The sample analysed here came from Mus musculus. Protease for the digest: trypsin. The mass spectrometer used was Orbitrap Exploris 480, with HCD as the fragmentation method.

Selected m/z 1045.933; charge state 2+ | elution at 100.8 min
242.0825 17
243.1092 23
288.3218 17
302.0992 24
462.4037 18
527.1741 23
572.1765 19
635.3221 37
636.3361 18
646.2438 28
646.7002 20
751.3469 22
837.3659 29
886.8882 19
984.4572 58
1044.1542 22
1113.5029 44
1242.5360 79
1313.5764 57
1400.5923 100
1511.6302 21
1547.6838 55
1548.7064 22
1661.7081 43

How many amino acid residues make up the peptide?
It has 18 residues.

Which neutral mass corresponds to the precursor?
2089.851 Da, which is the difference m/z − 1.00728 multiplied by 2.

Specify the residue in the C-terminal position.
Arginine, i.e. R.

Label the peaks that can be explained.
ion	m/z
QN internal	243.1092
b3	302.0992
b5-NH3	527.1741
y5	635.3221
y7	837.3659
y15-NH3 2+	886.8882
y8	984.4572
y9	1113.5029
y10	1242.5360
y11	1313.5764
y12	1400.5923
y13	1547.6838
y14	1661.7081

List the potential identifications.
DGEQNFSAEEFSDISEMR
Probability: 99%

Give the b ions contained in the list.
b3.